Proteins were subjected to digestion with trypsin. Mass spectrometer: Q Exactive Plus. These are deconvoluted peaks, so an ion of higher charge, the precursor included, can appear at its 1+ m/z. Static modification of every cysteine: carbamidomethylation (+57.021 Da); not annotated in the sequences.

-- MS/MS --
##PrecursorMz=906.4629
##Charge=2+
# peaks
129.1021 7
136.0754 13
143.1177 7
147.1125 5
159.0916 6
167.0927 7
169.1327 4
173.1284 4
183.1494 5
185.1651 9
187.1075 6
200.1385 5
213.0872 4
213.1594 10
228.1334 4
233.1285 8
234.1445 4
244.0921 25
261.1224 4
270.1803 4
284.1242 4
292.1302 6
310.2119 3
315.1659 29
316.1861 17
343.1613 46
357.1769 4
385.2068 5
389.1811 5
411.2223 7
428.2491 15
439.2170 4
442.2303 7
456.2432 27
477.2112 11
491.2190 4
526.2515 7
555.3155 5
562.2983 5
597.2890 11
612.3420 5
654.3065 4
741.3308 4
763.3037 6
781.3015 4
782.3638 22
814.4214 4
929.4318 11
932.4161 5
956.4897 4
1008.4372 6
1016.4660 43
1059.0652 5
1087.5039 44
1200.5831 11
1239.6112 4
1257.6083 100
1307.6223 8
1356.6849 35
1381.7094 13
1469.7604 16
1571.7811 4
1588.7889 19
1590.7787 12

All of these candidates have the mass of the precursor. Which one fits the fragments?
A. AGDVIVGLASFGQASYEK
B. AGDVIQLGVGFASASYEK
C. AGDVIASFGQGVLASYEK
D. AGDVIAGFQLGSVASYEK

Candidate A. Matched b and y ions: 17 for A, 9 for B, 9 for C and 9 for D.

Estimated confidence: firm
Labelled peaks: y1 (147.1125); y3 (439.2170); y4 (526.2515); y5 (597.2890); y7 (782.3638); y8 (929.4318); y9 (1016.4660); y10 (1087.5039); y11 (1200.5831); y12 (1257.6083); y13 (1356.6849); y14 (1469.7604); b3 (244.0921); b4 (343.1613); b5 (456.2432); b6 (555.3155); b7 (612.3420); y1-H2O (129.1021); y12-H2O (1239.6112); a4 (315.1659); a5 (428.2491); int(VI-CO) (185.1651); int(VI) (213.1594); int(IVG) (270.1803); int(SFG) (292.1302); int(GDVI) (385.2068); imm(Y) (136.0754)